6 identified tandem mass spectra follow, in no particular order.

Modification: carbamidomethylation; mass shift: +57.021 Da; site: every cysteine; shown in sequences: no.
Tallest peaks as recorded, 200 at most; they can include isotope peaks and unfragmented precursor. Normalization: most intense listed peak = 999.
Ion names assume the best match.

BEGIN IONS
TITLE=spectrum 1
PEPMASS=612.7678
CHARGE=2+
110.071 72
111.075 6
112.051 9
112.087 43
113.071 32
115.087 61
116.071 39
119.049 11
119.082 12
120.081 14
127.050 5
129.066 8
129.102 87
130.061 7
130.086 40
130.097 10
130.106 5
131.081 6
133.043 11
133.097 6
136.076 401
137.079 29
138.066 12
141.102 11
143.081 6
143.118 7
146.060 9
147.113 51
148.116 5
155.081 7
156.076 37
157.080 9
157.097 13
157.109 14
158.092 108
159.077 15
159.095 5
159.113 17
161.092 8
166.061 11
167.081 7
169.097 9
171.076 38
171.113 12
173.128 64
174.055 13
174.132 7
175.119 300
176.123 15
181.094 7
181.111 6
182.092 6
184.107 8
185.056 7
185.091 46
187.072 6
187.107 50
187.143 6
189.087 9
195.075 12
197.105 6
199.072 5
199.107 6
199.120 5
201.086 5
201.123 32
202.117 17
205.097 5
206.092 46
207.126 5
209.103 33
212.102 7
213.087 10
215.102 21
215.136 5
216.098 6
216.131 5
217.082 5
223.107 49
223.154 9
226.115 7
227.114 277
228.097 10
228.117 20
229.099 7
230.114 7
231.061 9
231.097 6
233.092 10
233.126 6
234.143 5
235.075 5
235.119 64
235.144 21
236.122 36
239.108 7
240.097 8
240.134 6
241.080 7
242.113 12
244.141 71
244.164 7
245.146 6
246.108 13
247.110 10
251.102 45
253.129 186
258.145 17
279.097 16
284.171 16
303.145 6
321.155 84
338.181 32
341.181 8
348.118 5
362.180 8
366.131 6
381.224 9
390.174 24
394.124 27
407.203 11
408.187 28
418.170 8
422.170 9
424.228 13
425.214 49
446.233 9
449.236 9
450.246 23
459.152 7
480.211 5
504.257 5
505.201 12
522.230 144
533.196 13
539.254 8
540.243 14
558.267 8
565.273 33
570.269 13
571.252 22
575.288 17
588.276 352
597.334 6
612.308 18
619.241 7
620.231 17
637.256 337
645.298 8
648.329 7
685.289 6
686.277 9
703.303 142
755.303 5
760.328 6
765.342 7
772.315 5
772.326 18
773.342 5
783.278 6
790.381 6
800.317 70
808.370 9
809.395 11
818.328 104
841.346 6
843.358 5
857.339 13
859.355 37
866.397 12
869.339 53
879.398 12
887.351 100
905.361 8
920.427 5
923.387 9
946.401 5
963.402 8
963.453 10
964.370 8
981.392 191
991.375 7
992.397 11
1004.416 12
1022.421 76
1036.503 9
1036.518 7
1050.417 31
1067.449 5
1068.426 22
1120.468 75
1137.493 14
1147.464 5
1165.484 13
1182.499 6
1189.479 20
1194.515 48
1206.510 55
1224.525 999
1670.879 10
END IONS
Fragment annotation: y1 +R = 175.12; y2 +Y = 338.18; y3 +S = 425.21; y4 +Y = 588.28; y5 +D = 703.30; y6 +D = 818.33; y7 +Y = 981.39; y8 +R = 1137.49; b2 +SR = 244.14; b3 +Y = 407.20; b4 +D = 522.23; b5 +D = 637.26; b6 +Y = 800.32; b7 +S = 887.35; b8 +Y = 1050.42; y1-H2O = 157.11; y1-NH3 = 158.09; y2-NH3 = 321.16; y3-NH3 = 408.19; y4-H2O = 570.27; y4-NH3 = 571.25; y5-H2O = 685.29; y5-NH3 = 686.28; y7-NH3 = 964.37; y8-NH3 = 1120.47; b2-NH3 = 227.11; b3-NH3 = 390.17; b4-NH3 = 505.20; b5-H2O = 619.24; b5-NH3 = 620.23; b7-H2O = 869.34; a6 = 772.33; a7 = 859.36; a8 = 1022.42; p = 1224.53; YS-CO internal = 223.11; DD internal = 231.06; YS-H2O internal = 233.09; YS internal = 251.10; YD internal = 279.10; DYS-H2O internal = 348.12; DYS internal = 366.13; YDD internal = 394.12; immonium R-NH3 = 112.09; immonium Y = 136.08; immonium Y+i = 137.08; y1-NH3+i = 159.10; y1+i = 176.12; b2-NH3+i = 228.12; b2+i = 245.15
What it could be:
* SRYDDYSYR | 0.99
Error: +0.3 ppm
Matched intensity: 66%
Bonds covered: 8 of 8
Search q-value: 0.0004
Measured neutral mass: 1223.521 Da

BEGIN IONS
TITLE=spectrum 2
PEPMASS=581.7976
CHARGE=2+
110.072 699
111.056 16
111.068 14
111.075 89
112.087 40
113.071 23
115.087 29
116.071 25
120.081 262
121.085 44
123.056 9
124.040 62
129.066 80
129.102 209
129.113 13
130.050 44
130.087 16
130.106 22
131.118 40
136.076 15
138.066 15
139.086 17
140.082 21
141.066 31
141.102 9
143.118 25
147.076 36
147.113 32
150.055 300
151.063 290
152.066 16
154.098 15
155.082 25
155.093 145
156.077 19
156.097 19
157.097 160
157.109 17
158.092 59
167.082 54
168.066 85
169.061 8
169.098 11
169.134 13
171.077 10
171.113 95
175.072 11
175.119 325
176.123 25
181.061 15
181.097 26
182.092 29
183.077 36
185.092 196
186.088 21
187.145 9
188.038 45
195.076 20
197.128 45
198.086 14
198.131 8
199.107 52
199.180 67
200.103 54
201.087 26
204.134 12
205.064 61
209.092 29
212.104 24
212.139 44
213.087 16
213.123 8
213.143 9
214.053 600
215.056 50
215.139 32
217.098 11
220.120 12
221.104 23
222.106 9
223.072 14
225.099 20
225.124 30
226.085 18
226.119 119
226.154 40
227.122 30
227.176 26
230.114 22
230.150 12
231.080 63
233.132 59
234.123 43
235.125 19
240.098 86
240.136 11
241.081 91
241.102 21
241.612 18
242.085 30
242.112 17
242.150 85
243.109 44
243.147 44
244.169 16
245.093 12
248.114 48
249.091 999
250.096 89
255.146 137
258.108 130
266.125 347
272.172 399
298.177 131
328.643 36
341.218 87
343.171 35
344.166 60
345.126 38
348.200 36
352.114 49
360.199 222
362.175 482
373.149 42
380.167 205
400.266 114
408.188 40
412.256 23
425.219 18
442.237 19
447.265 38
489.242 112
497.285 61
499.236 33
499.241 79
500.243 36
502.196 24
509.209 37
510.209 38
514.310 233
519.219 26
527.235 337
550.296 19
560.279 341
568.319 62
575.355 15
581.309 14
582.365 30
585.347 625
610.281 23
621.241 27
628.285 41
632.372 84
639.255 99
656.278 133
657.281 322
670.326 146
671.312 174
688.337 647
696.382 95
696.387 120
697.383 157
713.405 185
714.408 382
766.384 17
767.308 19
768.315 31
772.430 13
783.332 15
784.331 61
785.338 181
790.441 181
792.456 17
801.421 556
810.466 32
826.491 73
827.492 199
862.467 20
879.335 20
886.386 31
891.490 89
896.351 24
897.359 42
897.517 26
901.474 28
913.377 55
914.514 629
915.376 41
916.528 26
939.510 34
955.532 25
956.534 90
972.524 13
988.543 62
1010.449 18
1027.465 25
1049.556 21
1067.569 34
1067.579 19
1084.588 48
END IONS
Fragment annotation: y1 +R = 175.12; y3 +AN = 360.20; y4 +E = 489.24; y5 +A = 560.28; y6 +Q = 688.34; y7 +I = 801.42; y8 +L = 914.51; b2 +TM[+15.9949] = 249.09; b3 +L = 362.18; y1-H2O = 157.11; y1-NH3 = 158.09; y3-NH3 = 343.17; y6-H2O = 670.33; y6-NH3 = 671.31; b2-CH4SO = 185.09; b2-H2O = 231.08; b3-CH4SO = 298.18; b3-H2O = 344.17; immonium R-NH3 = 112.09; immonium R = 129.11; y1+i = 176.12; b2+i = 250.10
What it could be:
* TM[+15.9949]LIQAEANR | 0.99
Error: -0.5 ppm
Matched intensity: 30%
Bonds covered: 7 of 9
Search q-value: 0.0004
Measured neutral mass: 1161.581 Da

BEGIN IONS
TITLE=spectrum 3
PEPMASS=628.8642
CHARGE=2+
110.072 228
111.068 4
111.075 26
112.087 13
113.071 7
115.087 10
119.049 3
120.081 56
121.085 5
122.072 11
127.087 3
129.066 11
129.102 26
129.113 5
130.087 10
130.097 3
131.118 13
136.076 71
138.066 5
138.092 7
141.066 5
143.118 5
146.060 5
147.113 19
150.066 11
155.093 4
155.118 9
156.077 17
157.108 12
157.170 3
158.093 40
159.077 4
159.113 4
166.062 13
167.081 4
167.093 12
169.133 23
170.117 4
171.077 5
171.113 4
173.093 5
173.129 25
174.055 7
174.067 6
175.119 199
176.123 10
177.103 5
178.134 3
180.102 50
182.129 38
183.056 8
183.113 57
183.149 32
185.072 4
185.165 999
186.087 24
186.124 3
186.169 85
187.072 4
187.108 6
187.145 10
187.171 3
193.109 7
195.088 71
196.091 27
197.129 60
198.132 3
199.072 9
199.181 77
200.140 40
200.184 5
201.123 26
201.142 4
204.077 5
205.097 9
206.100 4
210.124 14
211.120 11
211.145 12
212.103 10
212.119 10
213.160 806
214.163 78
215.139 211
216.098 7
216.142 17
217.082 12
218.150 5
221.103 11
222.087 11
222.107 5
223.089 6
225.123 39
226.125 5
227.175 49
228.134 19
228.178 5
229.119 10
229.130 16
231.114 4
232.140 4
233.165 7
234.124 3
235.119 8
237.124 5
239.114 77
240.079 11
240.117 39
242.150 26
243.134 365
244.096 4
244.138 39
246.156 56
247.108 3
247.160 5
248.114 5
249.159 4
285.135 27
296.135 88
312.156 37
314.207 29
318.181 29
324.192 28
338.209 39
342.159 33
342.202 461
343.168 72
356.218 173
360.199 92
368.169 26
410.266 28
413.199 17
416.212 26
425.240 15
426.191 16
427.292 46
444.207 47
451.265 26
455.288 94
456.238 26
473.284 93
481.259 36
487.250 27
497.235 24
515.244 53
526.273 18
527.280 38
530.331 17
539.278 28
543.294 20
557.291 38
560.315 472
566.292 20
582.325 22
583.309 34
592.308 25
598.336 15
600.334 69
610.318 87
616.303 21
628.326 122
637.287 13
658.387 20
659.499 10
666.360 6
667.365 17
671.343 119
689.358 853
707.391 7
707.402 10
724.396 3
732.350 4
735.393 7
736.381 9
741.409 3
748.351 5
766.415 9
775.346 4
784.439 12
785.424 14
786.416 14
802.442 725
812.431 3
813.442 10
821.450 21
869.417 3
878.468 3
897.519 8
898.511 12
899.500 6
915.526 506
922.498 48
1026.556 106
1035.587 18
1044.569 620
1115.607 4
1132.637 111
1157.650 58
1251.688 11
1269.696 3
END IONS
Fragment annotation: y1 +R = 175.12; y2 +A = 246.16; y3 +N = 360.20; y4 +L = 473.28; y5 +S = 560.32; y6 +E = 689.36; y7 +I = 802.44; y8 +L = 915.53; y9 +E = 1044.57; y10 +L = 1157.65; b2 +VL = 213.16; b3 +E = 342.20; b4 +L = 455.29; b7 +IES = 784.44; y1-H2O = 157.11; y1-NH3 = 158.09; y2-NH3 = 229.13; y5-NH3 = 543.29; y6-H2O = 671.34; y9-H2O = 1026.56; b3-H2O = 324.19; a2 = 185.17; a3 = 314.21; a4 = 427.29; SL-CO internal = 173.13; SL-H2O internal = 183.11; NA internal = 186.09; ES-H2O internal = 199.07; LI-CO internal = 199.18; LN-CO internal = 200.14; SL internal = 201.12; LE-CO internal = 215.14; ES internal = 217.08; LE-H2O internal = 225.12; LI internal = 227.18; LN internal = 228.13; LE internal = 243.13; LEL-H2O internal = 338.21; LEL internal = 356.22; ESLN internal = 444.21; immonium R-NH3 = 112.09; immonium R = 129.11; y1+i = 176.12; a2+i = 186.17; LI-CO internal+i = 200.18; LN-CO internal+i = 201.14; b2+i = 214.16; LE-CO internal+i = 216.14; LE-H2O internal+i = 226.13; LI internal+i = 228.18; LE internal+i = 244.14; y2+i = 247.16
What it could be:
* VLELIESLNAR | 0.99
Error: +0.2 ppm
Matched intensity: 73%
Bonds covered: 10 of 10
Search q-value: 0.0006
Taxon: Spodoptera frugiperda
Measured neutral mass: 1255.714 Da

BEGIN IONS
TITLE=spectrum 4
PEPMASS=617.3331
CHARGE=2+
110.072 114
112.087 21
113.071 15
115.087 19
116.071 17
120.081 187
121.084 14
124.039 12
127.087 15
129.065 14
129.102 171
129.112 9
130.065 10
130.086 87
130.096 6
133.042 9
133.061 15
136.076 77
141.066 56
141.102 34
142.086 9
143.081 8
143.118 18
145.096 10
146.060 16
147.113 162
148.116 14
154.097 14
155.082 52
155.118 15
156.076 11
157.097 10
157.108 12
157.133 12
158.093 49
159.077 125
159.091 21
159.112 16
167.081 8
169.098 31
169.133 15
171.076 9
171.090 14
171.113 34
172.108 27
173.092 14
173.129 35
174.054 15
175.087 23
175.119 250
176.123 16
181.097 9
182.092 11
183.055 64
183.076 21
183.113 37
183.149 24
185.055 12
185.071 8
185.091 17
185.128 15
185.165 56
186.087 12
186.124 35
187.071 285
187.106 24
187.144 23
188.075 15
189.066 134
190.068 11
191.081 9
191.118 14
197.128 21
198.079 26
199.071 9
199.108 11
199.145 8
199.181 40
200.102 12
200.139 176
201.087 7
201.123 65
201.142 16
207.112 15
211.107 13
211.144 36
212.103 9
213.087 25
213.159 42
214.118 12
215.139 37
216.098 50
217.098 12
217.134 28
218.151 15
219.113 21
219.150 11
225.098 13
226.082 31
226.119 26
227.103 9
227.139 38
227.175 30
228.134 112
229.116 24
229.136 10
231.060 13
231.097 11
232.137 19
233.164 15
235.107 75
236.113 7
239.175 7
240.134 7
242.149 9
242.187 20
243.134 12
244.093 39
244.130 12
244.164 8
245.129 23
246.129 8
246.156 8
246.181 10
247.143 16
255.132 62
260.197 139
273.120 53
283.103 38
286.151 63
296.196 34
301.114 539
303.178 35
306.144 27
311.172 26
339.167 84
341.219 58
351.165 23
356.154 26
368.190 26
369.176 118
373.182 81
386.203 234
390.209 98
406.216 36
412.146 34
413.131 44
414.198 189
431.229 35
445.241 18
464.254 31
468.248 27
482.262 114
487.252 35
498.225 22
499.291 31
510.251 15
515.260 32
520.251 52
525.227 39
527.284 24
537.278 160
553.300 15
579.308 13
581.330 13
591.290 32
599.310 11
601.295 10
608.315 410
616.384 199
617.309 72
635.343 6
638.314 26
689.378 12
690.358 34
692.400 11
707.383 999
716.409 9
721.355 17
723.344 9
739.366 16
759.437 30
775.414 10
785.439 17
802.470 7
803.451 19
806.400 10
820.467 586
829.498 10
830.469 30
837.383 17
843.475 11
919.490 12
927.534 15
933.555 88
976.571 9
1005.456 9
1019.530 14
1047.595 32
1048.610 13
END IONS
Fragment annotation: y1 +R = 175.12; y2 +Q = 303.18; y3 +S = 390.21; y4 +F = 537.28; y5 +A = 608.32; y6 +V = 707.38; y7 +I = 820.47; y8 +L = 933.56; y9 +N = 1047.60; b2 +GE = 187.07; b3 +N = 301.11; b4 +L = 414.20; b5 +I = 527.28; y1-H2O = 157.11; y1-NH3 = 158.09; y2-NH3 = 286.15; y3-NH3 = 373.18; y4-NH3 = 520.25; y5-NH3 = 591.29; y6-H2O = 689.38; y6-NH3 = 690.36; b3-H2O = 283.10; b5-NH3 = 510.25; a2 = 159.08; a3 = 273.12; a4 = 386.20; a5 = 499.29; VA-CO internal = 143.12; VA internal = 171.11; IV-CO internal = 185.17; AF-CO internal = 191.12; LI-CO internal = 199.18; NL-CO internal = 200.14; FS-CO internal = 207.11; IV internal = 213.16; SQ internal = 216.10; FS-H2O internal = 217.10; AF internal = 219.11; EN-H2O internal = 226.08; LI internal = 227.18; NL internal = 228.13; FS internal = 235.11; EN internal = 244.09; AFS internal = 306.14; NLI internal = 341.22; immonium R-NH3 = 112.09; immonium F = 120.08; immonium R = 129.11; immonium F+i = 121.08; y1+i = 176.12; b2+i = 188.08; NL-CO internal+i = 201.14; NL internal+i = 229.14; FS internal+i = 236.11
What it could be:
* GENLIVAFSQR | 0.99
Error: +0.3 ppm
Matched intensity: 59%
Bonds covered: 9 of 10
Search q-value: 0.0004
Taxon: Spodoptera frugiperda
Measured neutral mass: 1232.652 Da

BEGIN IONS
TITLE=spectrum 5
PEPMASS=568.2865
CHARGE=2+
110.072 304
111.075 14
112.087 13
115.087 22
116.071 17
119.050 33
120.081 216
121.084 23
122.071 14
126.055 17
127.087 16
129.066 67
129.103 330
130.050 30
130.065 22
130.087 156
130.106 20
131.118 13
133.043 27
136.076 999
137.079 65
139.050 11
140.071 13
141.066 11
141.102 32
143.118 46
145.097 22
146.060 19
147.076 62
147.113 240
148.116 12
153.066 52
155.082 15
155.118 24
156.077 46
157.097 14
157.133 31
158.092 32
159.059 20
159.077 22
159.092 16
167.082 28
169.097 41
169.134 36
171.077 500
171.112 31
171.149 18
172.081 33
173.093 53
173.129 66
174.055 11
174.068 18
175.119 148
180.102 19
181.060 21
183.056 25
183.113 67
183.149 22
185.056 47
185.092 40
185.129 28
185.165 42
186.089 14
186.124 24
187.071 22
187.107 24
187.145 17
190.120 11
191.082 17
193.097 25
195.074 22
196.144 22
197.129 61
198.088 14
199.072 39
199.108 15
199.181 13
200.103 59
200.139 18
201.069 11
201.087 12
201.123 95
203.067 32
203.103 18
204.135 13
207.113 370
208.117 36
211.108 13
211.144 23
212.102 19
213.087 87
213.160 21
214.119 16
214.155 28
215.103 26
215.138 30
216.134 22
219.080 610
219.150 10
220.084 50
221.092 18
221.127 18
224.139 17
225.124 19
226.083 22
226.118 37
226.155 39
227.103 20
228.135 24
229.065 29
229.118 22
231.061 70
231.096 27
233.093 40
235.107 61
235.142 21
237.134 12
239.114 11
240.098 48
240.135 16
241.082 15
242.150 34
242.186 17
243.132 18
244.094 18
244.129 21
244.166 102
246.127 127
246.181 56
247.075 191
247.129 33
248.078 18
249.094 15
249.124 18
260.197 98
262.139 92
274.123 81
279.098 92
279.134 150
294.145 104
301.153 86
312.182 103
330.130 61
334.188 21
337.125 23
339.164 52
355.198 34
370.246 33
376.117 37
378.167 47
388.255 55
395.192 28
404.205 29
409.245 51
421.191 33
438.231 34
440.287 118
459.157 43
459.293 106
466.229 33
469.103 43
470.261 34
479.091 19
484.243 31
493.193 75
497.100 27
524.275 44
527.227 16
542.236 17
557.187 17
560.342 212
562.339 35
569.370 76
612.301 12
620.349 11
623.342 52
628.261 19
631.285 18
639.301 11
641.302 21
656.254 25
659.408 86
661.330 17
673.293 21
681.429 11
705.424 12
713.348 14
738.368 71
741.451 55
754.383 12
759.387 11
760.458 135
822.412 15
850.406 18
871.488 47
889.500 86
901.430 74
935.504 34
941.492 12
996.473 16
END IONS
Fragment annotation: y1 +K = 147.11; y2 +L = 260.20; y3 +Q = 388.26; y4 +A = 459.29; y5 +T = 560.34; y6 +V = 659.41; y7 +T = 760.46; y8 +E = 889.50; b2 +DM = 247.08; b3 +E = 376.12; y1-H2O = 129.10; y1-NH3 = 130.09; y2-H2O = 242.19; y3-H2O = 370.25; y8-H2O = 871.49; b2-H2O = 229.07; b4-H2O = 459.16; a2 = 219.08; TAQ internal = 301.15; y1+i = 148.12; a2+i = 220.08; b2+i = 248.08
What it could be:
* DMETVTAQLK | 0.99
Error: -0.6 ppm
Matched intensity: 25%
Bonds covered: 8 of 9
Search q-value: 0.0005
Measured neutral mass: 1134.558 Da

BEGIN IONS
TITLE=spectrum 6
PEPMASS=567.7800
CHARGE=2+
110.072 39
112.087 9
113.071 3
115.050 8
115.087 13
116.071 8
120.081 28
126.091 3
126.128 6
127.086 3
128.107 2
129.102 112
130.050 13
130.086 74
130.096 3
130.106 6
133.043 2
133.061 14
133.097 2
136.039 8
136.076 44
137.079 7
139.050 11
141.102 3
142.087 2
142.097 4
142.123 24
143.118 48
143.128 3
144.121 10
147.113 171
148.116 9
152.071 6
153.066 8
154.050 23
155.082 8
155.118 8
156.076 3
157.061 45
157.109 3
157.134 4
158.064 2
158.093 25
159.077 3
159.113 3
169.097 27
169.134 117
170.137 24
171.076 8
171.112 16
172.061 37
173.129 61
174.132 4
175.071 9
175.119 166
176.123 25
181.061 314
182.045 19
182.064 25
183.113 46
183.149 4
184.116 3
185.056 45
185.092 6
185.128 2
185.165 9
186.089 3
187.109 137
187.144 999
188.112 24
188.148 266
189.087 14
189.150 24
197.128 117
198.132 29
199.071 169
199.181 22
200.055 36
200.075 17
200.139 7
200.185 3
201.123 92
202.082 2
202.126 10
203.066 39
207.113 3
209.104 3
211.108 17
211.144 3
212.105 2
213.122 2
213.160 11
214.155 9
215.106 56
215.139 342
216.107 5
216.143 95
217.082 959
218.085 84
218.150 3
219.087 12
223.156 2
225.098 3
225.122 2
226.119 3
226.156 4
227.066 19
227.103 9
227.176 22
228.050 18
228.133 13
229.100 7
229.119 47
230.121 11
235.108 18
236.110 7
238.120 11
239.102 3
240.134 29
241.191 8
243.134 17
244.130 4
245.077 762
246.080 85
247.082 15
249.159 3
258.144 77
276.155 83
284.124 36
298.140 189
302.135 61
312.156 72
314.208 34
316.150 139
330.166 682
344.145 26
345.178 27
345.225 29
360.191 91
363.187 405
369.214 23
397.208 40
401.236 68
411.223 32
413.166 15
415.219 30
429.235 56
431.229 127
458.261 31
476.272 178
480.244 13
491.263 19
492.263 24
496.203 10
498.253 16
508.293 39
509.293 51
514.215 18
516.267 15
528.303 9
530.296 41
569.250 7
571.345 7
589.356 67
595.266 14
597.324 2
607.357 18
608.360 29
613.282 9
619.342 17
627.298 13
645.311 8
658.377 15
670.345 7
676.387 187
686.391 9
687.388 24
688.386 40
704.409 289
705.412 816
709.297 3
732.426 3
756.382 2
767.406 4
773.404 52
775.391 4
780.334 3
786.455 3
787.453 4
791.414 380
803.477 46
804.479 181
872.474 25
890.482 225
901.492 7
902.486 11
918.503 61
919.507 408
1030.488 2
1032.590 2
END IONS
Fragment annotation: y1 +K = 147.11; y2 +E = 276.16; y3 +S = 363.19; y4 +L = 476.27; y5 +L = 589.36; y6 +S = 676.39; y7 +D = 791.41; y8 +V = 890.48; b2 +DE = 245.08; b3 +V = 344.15; y1-H2O = 129.10; y1-NH3 = 130.09; y2-H2O = 258.14; y3-H2O = 345.18; y4-H2O = 458.26; y5-H2O = 571.35; y6-H2O = 658.38; y7-H2O = 773.40; y8-H2O = 872.47; b2-H2O = 227.07; a2 = 217.08; a3 = 316.15; VDS-H2O internal = 284.12; VDS internal = 302.14; LSE-H2O internal = 312.16; SLL internal = 314.21; LSE internal = 330.17; VDSL internal = 415.22; DSLL internal = 429.24; y1+i = 148.12; a2+i = 218.09; a2+2i = 219.09; b2+i = 246.08; b2+2i = 247.08
What it could be:
* DEVDSLLSEK | 0.99
Error: +0.2 ppm
Matched intensity: 42%
Bonds covered: 8 of 9
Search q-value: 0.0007
Measured neutral mass: 1133.545 Da

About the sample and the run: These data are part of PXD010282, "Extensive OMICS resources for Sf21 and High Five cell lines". The study's record names Spodoptera frugiperda and Trichoplusia ni. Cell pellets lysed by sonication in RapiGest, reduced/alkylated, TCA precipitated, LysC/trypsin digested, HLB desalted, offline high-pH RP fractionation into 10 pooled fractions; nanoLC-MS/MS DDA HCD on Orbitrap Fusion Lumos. Proteolysis: trypsin. Fragment m/z values are singly charged equivalents where a charge could be assigned, and as recorded otherwise.